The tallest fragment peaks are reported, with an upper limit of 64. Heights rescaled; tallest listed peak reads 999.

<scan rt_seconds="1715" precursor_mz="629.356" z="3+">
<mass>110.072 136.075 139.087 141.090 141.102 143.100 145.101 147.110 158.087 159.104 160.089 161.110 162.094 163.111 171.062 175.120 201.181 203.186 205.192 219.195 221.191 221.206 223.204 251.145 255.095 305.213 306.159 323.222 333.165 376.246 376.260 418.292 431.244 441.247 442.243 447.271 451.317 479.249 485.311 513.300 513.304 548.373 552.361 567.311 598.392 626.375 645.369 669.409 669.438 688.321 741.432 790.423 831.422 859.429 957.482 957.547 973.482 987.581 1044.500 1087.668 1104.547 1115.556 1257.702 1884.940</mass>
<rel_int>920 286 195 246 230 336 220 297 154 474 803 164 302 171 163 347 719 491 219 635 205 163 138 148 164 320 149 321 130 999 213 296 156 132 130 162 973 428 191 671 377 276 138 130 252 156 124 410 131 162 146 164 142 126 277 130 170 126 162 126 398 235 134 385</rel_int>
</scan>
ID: (itraq8)-AHVETDFIAFK(itraq8), 99%
Mods: an iTRAQ 8-plex tag on the N-terminus and an iTRAQ 8-plex tag on K11
Elemental formula: C74[13C]14H136N20[15N]2O23
Calculated monoisotopic mass: 1885.0559 Da
Protein: Caspase-12 (Casp12, O08736)
Location: 336-346
Taxon: Mus musculus
Neutral mass: 1885.046 Da
Order not fixed by the main ion series: V3-E4, T5-D6
Ion assignments: 110.072: imm H, 305.213: whole tag, 376.246: b1+, 451.317: y1+, 479.249: b6++, 485.311: a2+, 513.304: b2+, 598.392: y2+, 669.409: y3+, 741.432: b4+, 957.482: b6+, 1104.547: b7+

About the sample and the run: Taxon: Mus musculus. Protease used: trypsin. Instrument used: TripleTOF 5600.